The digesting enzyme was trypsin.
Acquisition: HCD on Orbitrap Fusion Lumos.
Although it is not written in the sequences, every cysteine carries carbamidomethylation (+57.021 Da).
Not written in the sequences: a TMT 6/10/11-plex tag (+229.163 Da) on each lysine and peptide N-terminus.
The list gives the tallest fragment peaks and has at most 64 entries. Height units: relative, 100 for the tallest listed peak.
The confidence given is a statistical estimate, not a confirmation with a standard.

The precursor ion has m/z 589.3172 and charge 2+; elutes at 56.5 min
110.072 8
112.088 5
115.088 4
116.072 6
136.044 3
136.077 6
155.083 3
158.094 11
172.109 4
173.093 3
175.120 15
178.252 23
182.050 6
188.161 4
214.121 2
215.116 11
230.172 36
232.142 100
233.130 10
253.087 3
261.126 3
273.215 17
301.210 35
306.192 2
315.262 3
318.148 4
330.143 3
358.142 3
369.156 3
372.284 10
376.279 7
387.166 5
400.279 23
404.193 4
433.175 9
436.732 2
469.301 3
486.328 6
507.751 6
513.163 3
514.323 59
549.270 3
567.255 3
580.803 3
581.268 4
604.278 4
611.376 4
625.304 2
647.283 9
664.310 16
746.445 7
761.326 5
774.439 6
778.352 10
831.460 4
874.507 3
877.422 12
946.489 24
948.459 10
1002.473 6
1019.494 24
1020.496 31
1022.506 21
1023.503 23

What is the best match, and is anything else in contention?
  AVNPYGDGR | 99%

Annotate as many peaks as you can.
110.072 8 ?
112.088 5 imm R-17
115.088 4 ?
116.072 6 ?
136.044 3 ?
136.077 6 imm Y
155.083 3 ?
158.094 11 y1-17
172.109 4 ?
173.093 3 ?
175.120 15 y1
178.252 23 ?
182.050 6 ?
188.161 4 ?
214.121 2 internal VN
215.116 11 y2-17
230.172 36 whole tag
232.142 100 y2
233.130 10 internal PY-28
253.087 3 ?
261.126 3 internal PY
273.215 17 a1
301.210 35 b1
306.192 2 ?
315.262 3 ?
318.148 4 internal PYG
330.143 3 y3-17
358.142 3 ?
369.156 3 ?
372.284 10 a2
376.279 7 ?
387.166 5 y4-17
400.279 23 b2
404.193 4 y4
433.175 9 internal PYGD
436.732 2 ?
469.301 3 ?
486.328 6 a3
507.751 6 ?
513.163 3 ?
514.323 59 b3
549.270 3 ?
567.255 3 y5
580.803 3 parent-17(2+)
581.268 4 ?
604.278 4 ?
611.376 4 b4
625.304 2 ?
647.283 9 y6-17
664.310 16 y6
746.445 7 a5
761.326 5 y7-17
774.439 6 b5
778.352 10 y7
831.460 4 b6
874.507 3 ?
877.422 12 y8
946.489 24 b7
948.459 10 ?
1002.473 6 ?
1019.494 24 ?
1020.496 31 ?
1022.506 21 ?
1023.503 23 ?

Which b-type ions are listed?
b1, b2, b3, b4, b5, b6 and b7.

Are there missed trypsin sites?
None.

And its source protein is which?
UDP-N-acetylglucosamine 2-epimerase (non-hydrolyzing) (Dhaf_4822, B8FZ65), residues 351 to 359.